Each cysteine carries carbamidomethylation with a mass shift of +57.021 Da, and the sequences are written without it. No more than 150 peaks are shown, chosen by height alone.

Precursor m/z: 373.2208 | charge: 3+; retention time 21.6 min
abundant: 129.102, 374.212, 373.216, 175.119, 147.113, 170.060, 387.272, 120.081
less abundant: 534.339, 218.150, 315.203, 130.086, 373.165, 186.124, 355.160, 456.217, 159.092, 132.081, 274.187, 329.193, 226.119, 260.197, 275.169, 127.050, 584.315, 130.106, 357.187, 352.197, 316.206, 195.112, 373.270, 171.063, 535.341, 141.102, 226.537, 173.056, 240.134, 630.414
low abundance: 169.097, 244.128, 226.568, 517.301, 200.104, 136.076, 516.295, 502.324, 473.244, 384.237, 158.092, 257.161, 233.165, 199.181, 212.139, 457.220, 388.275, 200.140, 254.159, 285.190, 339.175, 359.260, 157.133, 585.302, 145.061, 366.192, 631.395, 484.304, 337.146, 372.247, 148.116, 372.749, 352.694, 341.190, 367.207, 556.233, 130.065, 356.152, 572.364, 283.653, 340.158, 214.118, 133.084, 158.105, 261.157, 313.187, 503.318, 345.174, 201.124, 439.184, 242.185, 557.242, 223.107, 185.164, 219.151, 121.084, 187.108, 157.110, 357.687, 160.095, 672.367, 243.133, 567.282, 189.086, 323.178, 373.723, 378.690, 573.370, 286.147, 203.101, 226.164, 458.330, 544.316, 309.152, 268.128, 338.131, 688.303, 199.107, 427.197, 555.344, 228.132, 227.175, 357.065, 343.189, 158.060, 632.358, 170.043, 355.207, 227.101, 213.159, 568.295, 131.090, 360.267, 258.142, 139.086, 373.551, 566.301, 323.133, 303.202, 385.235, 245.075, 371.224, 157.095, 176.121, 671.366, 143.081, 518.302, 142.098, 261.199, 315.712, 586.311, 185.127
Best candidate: RPSDKFIVR - 99%
PTMs: none; Formula: C50H84N16O13; Precursor mass error: +0.2 ppm; Bond coverage: 7 of 8; Measured neutral mass: 1116.641 Da
Labelled peaks:
Imm-F: 120.081
Imm-F iso1: 121.084
y1-H2O: 157.110
y1-NH3: 158.092
y1: 175.119
y1 iso1: 176.121
a2: 226.164
b2: 254.159
y2-NH3: 257.161
y2: 274.187
b5-H2O++: 283.653
b3-H2O: 323.178
b3: 341.190
b6-H2O++: 357.187
b6-H2O++ iso1: 357.687
b6++: 366.192
y3: 387.272
y3 iso1: 388.275
b4: 456.217
b4 iso1: 457.220
y4: 534.339
y4 iso1: 535.341
b5-H2O: 566.301
b5-NH3: 567.282
b5: 584.315

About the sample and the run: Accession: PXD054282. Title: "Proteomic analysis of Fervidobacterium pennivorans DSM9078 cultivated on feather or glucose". Source organism: Fervidobacterium pennivorans DSM 9078. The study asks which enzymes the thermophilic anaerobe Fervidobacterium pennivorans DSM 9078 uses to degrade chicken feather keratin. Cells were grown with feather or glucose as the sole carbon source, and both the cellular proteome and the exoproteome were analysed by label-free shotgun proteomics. Enzyme: trypsin. MS instrument: Orbitrap Exploris 480.